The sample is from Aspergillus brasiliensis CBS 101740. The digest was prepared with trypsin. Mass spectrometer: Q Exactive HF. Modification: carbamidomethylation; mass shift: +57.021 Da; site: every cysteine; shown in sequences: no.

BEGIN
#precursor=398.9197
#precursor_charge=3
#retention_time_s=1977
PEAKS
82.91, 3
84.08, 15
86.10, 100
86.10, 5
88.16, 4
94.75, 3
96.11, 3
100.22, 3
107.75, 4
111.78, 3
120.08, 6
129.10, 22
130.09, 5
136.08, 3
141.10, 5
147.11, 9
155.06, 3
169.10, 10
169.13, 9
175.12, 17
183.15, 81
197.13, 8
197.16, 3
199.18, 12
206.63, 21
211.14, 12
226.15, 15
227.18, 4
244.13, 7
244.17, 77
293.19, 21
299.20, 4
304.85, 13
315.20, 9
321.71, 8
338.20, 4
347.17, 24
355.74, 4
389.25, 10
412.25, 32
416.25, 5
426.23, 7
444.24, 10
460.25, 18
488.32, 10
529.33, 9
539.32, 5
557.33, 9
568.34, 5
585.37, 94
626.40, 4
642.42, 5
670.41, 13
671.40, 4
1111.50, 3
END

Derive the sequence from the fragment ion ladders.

The precursor is at m/z 398.9197, its charge is 3+, and its neutral mass is 1193.737 Da.

Beginning at water plus a proton (19.018), read the y ions from the C-terminus:
y1 147.11: +128.09 = K
y2 244.17: +97.06 = P
y3 315.20: +71.03 = A
y4 412.25: +97.05 = P
Delta (MH+ - last y): 782.49 = a stretch that the mass alone does not identify

From the N-terminus, the b series, with one proton (1.007) as its origin:
b2 227.18: +226.17 = perhaps L/I + L/I
b? 557.33: +330.15 = a stretch that the mass alone does not identify
b? 670.41: +113.08 = L/I

Given the precursor mass, the b ion at 670.41 and the y ion at 412.25 break bonds that are 113.09 apart: L/I

Combined: [226.17 Da][330.15 Da]LLPAPK. These steps give only the mass of each gap. L = Leu or Ile.

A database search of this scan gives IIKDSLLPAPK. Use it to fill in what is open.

226.17 Da is II, whose residues add up to 226.168.
330.15 Da is KDS, whose residues add up to 330.154.
The peptide's calculated mass is 1193.738 Da.

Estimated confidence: near certain
Fragment matches: immonium K-NH3 84.08; immonium L/I 86.10; y1-H2O 129.10; y1-NH3 130.09; y1 147.11; b3-H2O²⁺ 169.13; a2 199.18; y4²⁺ 206.63; y2-H2O 226.15; b2 227.18; y2 244.17; y3 315.20; y4 412.25; int. IKDS 444.24; a5 529.33; b5-H2O 539.32; b5 557.33; a6 642.42; b6 670.41